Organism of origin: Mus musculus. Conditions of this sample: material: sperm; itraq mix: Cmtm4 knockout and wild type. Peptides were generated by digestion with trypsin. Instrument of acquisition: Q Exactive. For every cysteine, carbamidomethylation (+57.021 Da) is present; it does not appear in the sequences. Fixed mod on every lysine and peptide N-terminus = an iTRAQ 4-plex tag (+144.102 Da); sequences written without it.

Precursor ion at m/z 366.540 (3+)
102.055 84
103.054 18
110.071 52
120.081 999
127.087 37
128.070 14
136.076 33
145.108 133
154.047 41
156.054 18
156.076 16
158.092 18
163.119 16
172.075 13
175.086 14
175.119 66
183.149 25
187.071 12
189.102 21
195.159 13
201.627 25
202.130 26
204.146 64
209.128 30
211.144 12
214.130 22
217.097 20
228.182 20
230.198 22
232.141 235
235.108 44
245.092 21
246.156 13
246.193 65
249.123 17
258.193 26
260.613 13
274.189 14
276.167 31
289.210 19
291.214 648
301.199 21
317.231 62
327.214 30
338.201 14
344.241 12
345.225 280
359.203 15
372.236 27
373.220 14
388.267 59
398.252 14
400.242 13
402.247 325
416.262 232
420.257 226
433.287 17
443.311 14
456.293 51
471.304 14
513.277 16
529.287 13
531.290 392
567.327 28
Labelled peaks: {"291.214": "y1", "420.257": "y2", "567.327": "y3", "232.141": "b1", "345.225": "b2", "416.262": "b3", "531.290": "b4", "274.189": "y1-NH3", "402.247": "y2-H2O", "201.627": "y2-H2O++", "327.214": "b2-H2O", "398.252": "b3-H2O", "513.277": "b4-H2O", "204.146": "a1", "317.231": "a2", "388.267": "a3", "187.071": "AD internal", "102.055": "imm. E", "120.081": "imm. F", "145.108": "tag ion"}
Peptide matches: {"SLADFEK": "98%"}
Share of listed intensity explained: 79%
Protein: 26S proteasome non-ATPase regulatory subunit 11 (Psmd11, Q8BG32)
Protein positions: 298-304
Precursor neutral mass: 1096.598 Da